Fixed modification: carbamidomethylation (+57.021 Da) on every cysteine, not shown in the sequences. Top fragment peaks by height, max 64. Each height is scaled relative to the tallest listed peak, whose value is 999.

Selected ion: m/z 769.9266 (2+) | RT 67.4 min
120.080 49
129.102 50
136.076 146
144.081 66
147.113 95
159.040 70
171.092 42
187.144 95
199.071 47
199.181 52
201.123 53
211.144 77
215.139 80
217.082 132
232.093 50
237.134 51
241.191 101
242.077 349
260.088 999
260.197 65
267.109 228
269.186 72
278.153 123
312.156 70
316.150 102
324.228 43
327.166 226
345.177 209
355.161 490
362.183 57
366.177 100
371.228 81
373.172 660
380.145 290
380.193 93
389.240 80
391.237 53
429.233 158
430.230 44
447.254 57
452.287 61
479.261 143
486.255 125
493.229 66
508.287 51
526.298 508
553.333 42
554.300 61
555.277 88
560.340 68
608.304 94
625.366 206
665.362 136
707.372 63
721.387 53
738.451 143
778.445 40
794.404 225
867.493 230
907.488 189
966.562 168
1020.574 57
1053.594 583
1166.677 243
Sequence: [Carbamyl]-DTLLSVEIVHELK (very high, 99%)
Mods: carbamylation on the N-terminus | Molecular formula: C68H115N17O23 | Monoisotopic mass: 1537.8352 Da | Explained intensity: 70% | Bond coverage: 12 of 12 | Source protein: Cap-specific mRNA (nucleoside-2'-O-)-methyltransferase 1 (CMTR1, Q8N1G2) | Position in protein: 634-646 | Organism: Homo sapiens | Observed mass: 1537.839 Da
Interpreted peaks: y1-H2O (129.102); y1 (147.113); b1 (159.040); internal-TL-CO (187.144); internal-LS (201.123); internal-TL (215.139); a2 (232.093); internal-VH (237.134); b2-H2O (242.077); b2 (260.088); y2 (260.197); internal-HE (267.109); internal-SVE (316.150); a3 (345.177); b3-H2O (355.161); internal-HEL-H2O (362.183); internal-VHE (366.177); y3-H2O (371.228); b3 (373.172); internal-HEL (380.193); y3 (389.240); internal-LSVE (429.233); internal-EIVH (479.261); b4 (486.255); y4-H2O (508.287); y4 (526.298); b5-H2O (555.277); y5 (625.366); y6 (738.451); y7 (867.493); y8 (966.562); y9 (1053.594); y10 (1166.677)

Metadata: organism=Homo sapiens. The sample: clinical group: histologically normal; time: adult; material: CD4+ T cells; extract: basic reversed-phase peptide fractionation; method: basic reversed-phase fractionation, LTQ Orbitrap Elite; fraction: 10. The proteins underwent trypsin digestion. Fragmentation used: HCD.